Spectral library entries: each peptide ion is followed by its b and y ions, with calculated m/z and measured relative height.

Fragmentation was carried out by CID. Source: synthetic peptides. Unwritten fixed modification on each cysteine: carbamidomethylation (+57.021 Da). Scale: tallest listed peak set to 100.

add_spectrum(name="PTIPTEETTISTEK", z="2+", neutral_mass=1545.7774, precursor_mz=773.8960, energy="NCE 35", mz=[276.155,312.192,377.203,390.211,409.245,464.235,510.292,519.253,569.777,577.319,618.304,639.335,674.846,678.367,725.370,768.377,779.415,869.425,908.457,970.473,1037.500,1083.557,1138.547,1170.589,1235.600,1271.637,1348.684,1400.679,1449.732], int=[1,4,1,1,1,4,1,1,1,1,13,1,15,2,1,1,1,1,5,1,3,1,4,1,100,1,6,1,1], label=["y2","b3","y3","y7^2","b4","y4","b5","y9^2","y10^2","y5","y11^2","b6","y12^2","y6","y13^2","b7","y7","b8","y8","b9","y9","b10","y10","b11","y11","b12","y12","b13","y13"])

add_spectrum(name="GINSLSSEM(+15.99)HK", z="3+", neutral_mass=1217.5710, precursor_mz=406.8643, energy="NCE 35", mz=[142.589,147.113,171.113,216.107,280.628,284.172,285.156,324.145,367.661,372.188,424.203,431.207,467.719,485.272,524.740,536.740,560.250,572.304,581.282,647.282,659.336,734.314,788.378,847.398], int=[1,1,6,1,1,1,1,6,3,2,2,1,4,31,100,4,1,15,1,1,1,1,1,1], label=["y2^2","y1","b2","y3^2","y4^2","y2","b3","y5^2","y6^2","b4","y7^2","y3","y8^2","b5","y9^2","b10^2","y4","b6","y10^2","y5","b7","y6","b8","y7"])

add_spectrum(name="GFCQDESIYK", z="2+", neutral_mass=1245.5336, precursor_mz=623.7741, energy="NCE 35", mz=[205.097,310.176,320.171,365.128,423.260,493.186,510.292,521.729,595.263,608.213,639.335,737.256,754.362,824.288,882.420,937.372,1042.451,1100.435], int=[2,11,1,9,4,3,12,100,4,4,6,4,14,2,24,8,15,8], label=["b2","y2","y5^2","b3","y3","b4","y4","y8^2","y9^2","b5","y5","b6","y6","b7","y7","b8","y8","b9"])

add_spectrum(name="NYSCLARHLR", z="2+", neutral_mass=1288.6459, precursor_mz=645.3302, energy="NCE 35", mz=[278.114,288.203,365.146,383.246,425.262,433.203,463.261,501.732,506.777,525.176,558.274,581.363,588.309,638.260,652.400,709.297,865.398,925.515,1002.457,1012.547,1115.542,1175.610], int=[22,18,14,10,55,3,9,35,26,20,32,40,17,16,5,8,54,3,33,4,100,1], label=["b2","y2","b3","y6^2","y3","b7^2","y7^2","b8^2","y8^2","b4","b9^2","y4","y9^2","b5","y5","b6","b7","y7","b8","y8","b9","y9"])